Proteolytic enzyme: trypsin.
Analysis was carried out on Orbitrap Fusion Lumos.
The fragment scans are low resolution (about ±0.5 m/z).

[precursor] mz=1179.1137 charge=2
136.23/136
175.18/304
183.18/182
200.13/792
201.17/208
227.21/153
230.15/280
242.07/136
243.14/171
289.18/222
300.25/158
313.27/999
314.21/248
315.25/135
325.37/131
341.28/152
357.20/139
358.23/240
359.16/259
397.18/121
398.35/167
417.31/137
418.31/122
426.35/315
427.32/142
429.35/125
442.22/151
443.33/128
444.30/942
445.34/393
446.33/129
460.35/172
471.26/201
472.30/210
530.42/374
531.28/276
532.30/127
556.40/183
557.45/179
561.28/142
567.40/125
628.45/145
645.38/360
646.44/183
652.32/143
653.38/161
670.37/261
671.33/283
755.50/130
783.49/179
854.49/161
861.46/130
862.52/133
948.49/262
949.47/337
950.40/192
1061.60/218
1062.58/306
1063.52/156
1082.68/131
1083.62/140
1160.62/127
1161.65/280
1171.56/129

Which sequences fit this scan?
AQLLEDLADLDVLSTDDLKNR, near certain, 99%

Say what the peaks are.
313.27 [b3+] | 200.13 [b2+] | 530.42 [y4+] | 645.38 [y5+] | 426.35 [b4+] | 175.18 [y1+] | 948.49 [y8+] | 670.37 [b6+] | 289.18 [y2+] | 1061.60 [y9+] | 646.44 [y5+ iso1] | 183.18 [b2-NH3+] | 783.49 [b7+] | 398.35 [a4+] | 653.38 [b6-NH3+] | 854.49 [b8+] | 652.32 [b6-H2O+] | 417.31 [y3+] | 1082.68 [b10+] | 755.50 [a7+] | 861.46 [y7+] | 1160.62 [y10+]

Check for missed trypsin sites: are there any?
1 missed, following K19.

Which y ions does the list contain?
y1, y2, y3, y4, y5, y7, y8, y9 and y10.

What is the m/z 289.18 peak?
The signal at m/z 289.18 corresponds to y2+, namely the last 2 residues (NR), charge 1+.

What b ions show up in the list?
b2, b3, b4, b6, b7, b8 and b10.